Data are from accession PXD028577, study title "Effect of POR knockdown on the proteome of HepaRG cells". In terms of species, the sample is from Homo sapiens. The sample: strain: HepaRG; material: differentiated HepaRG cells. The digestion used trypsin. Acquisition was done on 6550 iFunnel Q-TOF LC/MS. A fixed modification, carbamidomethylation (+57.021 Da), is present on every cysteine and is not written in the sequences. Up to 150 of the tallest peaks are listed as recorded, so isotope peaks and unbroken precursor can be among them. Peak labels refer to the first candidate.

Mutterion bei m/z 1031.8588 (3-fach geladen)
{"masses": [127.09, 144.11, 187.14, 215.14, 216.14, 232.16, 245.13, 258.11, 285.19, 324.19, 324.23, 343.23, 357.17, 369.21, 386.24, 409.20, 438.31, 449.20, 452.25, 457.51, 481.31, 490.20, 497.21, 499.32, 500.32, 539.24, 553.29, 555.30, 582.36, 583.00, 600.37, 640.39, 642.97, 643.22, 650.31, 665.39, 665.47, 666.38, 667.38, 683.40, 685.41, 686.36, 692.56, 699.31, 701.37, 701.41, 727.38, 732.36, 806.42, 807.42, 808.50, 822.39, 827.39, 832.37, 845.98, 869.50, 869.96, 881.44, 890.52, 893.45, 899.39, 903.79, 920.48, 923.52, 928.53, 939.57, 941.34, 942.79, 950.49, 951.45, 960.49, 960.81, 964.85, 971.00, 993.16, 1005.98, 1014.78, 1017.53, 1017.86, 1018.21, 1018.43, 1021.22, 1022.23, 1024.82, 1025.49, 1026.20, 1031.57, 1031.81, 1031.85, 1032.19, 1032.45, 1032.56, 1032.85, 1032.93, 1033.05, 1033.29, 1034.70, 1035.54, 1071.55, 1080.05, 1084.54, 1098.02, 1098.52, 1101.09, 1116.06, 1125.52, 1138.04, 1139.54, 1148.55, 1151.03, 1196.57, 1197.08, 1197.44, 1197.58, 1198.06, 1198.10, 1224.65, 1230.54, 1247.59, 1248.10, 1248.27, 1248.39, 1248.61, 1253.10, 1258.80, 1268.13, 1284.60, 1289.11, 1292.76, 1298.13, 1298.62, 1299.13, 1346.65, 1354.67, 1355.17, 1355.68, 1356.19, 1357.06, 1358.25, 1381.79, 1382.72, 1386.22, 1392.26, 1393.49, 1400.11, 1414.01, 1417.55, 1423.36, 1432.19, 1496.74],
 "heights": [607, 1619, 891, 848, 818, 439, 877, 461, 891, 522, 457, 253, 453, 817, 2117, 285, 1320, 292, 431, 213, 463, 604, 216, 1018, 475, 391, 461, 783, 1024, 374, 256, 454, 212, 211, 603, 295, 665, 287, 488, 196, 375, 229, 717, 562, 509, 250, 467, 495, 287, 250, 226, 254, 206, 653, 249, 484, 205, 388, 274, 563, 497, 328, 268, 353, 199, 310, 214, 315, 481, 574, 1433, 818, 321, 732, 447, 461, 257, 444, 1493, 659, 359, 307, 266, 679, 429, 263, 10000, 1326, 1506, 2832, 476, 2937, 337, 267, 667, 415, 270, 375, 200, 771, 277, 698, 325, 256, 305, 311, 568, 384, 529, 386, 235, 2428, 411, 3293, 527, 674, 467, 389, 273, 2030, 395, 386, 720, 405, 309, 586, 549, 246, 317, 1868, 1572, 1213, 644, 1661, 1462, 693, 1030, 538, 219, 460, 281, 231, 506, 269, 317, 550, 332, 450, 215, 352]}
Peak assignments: 187.14 is a2; 215.14 is b2; 369.21 is b3-NH3; 386.24 is b3; 449.20 is internal-YGDL; 481.31 is b4-H2O; 499.32 is b4; 500.32 is b4 iso1; 582.36 is b5-H2O; 600.37 is b5; 650.31 is y5; 683.40 is b6-H2O; 701.41 is b6; 732.36 is y6-NH3; 806.42 is y7; 893.45 is y8; 1031.85 is parent^3; 1032.19 is parent^3 iso1; 1035.54 is b19^2; 1098.02 is y20^2; 1098.52 is y20^2 iso1; 1125.52 is y10; 1139.54 is y21-H2O^2; 1148.55 is y21^2; 1196.57 is y11; 1197.08 is y22^2; 1197.58 is y22^2 iso1; 1247.59 is y23^2; 1289.11 is y24-H2O^2; 1298.13 is y24^2; 1354.67 is y25^2; 1355.17 is y25^2 iso1; 1355.68 is y25^2 iso2; 1356.19 is y25^2 iso3; 1496.74 is y27^2
Proposed peptide: TLK[Carbamyl]LTTPTYGDLNHLVSATMSGVTTCLR 30%; [Carbamyl]-TLKLTTPTYGDLNHLVSATMSGVTTCLR 5%; other 65%
Neutral mass: 3092.555 Da